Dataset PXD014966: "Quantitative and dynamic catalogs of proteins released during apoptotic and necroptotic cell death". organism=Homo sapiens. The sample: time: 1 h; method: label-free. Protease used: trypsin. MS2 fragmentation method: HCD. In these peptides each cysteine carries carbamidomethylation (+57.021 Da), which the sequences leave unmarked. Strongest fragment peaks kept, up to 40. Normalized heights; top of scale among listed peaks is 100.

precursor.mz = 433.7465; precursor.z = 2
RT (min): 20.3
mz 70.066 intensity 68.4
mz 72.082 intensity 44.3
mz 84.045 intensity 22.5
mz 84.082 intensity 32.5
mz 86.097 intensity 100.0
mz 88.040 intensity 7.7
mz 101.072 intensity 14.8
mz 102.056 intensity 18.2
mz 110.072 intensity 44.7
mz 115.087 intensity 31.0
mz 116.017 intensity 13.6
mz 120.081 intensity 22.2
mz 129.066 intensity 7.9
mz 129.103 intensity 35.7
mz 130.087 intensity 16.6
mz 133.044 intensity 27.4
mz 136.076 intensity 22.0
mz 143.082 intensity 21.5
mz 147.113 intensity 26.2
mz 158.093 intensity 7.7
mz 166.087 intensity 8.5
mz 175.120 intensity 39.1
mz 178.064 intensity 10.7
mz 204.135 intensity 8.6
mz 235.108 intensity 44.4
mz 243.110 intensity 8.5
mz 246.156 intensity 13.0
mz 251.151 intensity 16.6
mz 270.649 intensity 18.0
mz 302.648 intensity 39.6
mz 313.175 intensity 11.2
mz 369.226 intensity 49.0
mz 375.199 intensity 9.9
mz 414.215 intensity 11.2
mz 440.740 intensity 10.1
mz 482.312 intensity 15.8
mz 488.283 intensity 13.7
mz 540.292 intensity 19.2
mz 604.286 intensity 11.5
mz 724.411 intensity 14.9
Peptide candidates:
1) AAGGQLPPR: 0.99
Elemental formula: C37H63N13O11 | Calculated monoisotopic mass: 865.4770 Da | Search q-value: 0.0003 | Measured neutral mass: 865.478 Da | Residues the ladder does not order: G3-Q5
Fragment annotation: Imm-P 70.07, Imm-Q-NH3 84.05, Imm-L/I 86.10, Imm-Q 101.07, a2 115.09, b2 143.08, y1-NH3 158.09, y1 175.12, internal GGQ 243.11, y3 369.23, y4 482.31, y7 724.41